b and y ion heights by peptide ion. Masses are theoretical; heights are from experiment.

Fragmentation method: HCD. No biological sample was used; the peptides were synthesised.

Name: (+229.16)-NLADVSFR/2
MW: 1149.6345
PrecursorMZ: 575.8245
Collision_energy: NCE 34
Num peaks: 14
175.12 35 y1
322.19 4 y2
344.21 20 b1
409.22 4 y3
457.30 12 b2
508.29 96 y4
528.33 12 b3
623.31 5 y5
643.36 100 b4
694.35 11 y6
742.43 19 b5
807.44 11 y7
829.46 28 b6
976.53 8 b7

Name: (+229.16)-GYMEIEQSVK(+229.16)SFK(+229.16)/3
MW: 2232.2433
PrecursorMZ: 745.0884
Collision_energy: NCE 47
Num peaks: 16
287.19 63 b1
376.28 54 y1
450.26 74 b2
484.32 4 y4^2
523.34 21 y2
533.85 2 y5^2
577.37 3 y6^2
581.30 48 b3
610.38 36 y3
641.40 2 y7^2
710.34 100 b4
823.42 22 b5
952.46 24 b6
967.63 5 y4
1080.52 10 b7
1167.56 5 b8

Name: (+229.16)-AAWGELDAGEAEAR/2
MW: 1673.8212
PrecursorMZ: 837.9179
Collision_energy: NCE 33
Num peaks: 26
175.12 42 y1
246.16 100 y2
301.21 83 b1
372.24 93 b2
375.20 5 y3
446.24 41 y4
558.32 32 b3
575.28 2 y5
615.35 11 b4
632.30 6 y6
703.34 93 y7
744.39 27 b5
818.36 9 y8
857.47 10 b6
931.45 11 y9
972.50 39 b7
1043.54 6 b8
1060.49 4 y10
1100.56 5 b9
1117.51 18 y11
1229.60 7 b10
1300.64 3 b11
1303.59 10 y12
1374.63 7 y13
1429.68 3 b12
1500.72 1 b13

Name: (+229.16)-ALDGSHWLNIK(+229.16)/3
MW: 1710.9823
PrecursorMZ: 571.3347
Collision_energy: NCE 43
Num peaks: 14
301.21 20 b1
376.28 68 y1
405.72 27 b6^2
414.29 15 b2
489.36 31 y2
498.76 8 b7^2
529.32 48 b3
555.30 4 b8^2
586.34 37 b4
603.40 50 y3
673.37 100 b5
716.49 33 y4
810.43 20 b6
902.57 6 y5

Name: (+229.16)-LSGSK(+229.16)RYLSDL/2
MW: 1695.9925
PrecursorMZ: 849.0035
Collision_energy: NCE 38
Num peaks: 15
343.25 44 b1
430.29 12 b2
466.30 4 b5^2
487.31 5 b3
544.35 17 b6^2
574.34 6 b4
625.88 7 b7^2
634.36 3 y9^2
682.43 12 b8^2
725.94 9 b9^2
766.41 4 y6
783.46 100 b10^2
931.60 6 b5
1267.72 4 y9
1354.75 18 y10

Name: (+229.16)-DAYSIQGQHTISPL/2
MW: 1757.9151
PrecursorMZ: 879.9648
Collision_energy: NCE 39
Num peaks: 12
229.15 33 y2
316.19 12 y3
345.20 54 b1
416.23 29 b2
579.30 34 b3
615.31 38 b9^2
665.83 30 b10^2
666.33 100 b4
779.41 61 b5
907.47 44 b6
964.49 39 b7
1092.55 69 b8

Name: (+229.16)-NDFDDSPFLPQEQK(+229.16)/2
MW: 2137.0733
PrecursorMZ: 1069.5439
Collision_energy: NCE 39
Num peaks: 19
344.21 24 b1
376.28 40 y1
459.24 74 b2
504.33 34 y2
606.31 11 b3
633.38 21 y3
721.34 40 b4
761.44 6 y4
836.36 77 b5
858.49 100 y5
923.39 25 b6
971.57 10 y6
1020.45 6 b7
1118.64 2 y7
1167.52 21 b8
1215.69 9 y8
1280.60 10 b9
1302.73 5 y9
1417.75 1 y10

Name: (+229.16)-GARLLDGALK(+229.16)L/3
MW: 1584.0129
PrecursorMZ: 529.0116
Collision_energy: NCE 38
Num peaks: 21
132.10 2 y1
257.67 14 b3^2
287.19 1 b1
314.21 3 b4^2
358.23 3 b2
370.75 4 b5^2
428.27 100 b6^2
456.78 4 b7^2
489.36 19 y2
492.30 5 b8^2
514.33 1 b3
548.84 4 b9^2
602.44 8 y3
649.92 3 y10^2
673.48 3 y4
730.50 24 y5
845.53 5 y6
855.52 3 b6
958.61 1 y7
983.58 1 b8
1096.67 2 b9

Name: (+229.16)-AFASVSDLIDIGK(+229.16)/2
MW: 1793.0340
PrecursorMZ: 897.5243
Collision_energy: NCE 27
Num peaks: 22
301.21 26 b1
376.28 21 y1
433.30 42 y2
448.28 25 b2
519.31 29 b3
546.38 100 y3
606.34 15 b4
661.41 37 y4
705.41 38 b5
774.49 16 y5
792.45 12 b6
887.58 55 y6
907.47 55 b7
1002.60 9 y7
1020.56 20 b8
1089.64 37 y8
1133.64 20 b9
1248.67 54 b10
1275.74 15 y10
1346.77 8 y11
1361.75 18 b11
1493.84 9 y12

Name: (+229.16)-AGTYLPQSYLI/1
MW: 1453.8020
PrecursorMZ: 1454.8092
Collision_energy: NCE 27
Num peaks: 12
301.21 2 b1
358.23 2 b2
459.28 6 b3
622.34 28 b4
720.39 22 y6
735.42 100 b5
832.48 2 b6
833.48 5 y7
960.54 13 b7
1047.57 12 b8
1210.63 19 b9
1323.71 24 b10

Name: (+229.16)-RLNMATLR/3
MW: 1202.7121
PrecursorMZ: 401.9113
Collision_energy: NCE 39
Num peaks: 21
175.12 100 y1
193.64 22 b1^2
195.13 1 y3^2
250.18 1 b2^2
288.20 21 y2
307.20 19 b3^2
372.72 20 b4^2
386.27 4 b1
389.25 65 y3
408.24 46 b5^2
458.77 39 b6^2
460.29 63 y4
499.36 6 b2
515.31 9 b7^2
591.33 17 y5
613.40 3 b3
705.37 9 y6
744.44 2 b4
815.48 3 b5
818.46 8 y7
916.52 3 b6

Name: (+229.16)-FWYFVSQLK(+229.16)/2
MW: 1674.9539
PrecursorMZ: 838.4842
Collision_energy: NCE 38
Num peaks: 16
376.28 79 y1
377.24 100 b1
489.36 34 y2
563.32 62 b2
617.42 22 y3
704.45 62 y4
726.38 59 b3
803.52 34 y5
873.45 54 b4
950.59 39 y6
972.52 27 b5
1059.55 15 b6
1113.65 23 y7
1187.61 10 b7
1299.73 16 y8
1300.69 15 b8

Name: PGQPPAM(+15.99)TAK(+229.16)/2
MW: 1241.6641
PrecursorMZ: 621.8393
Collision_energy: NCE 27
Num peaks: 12
283.14 15 b3
376.28 2 y1
380.19 4 b4
432.25 2 y6^2
447.31 2 y2
480.77 100 y7^2
544.80 2 y8^2
548.28 1 b6
548.36 4 y3
695.40 1 y4
863.49 6 y6
960.54 11 y7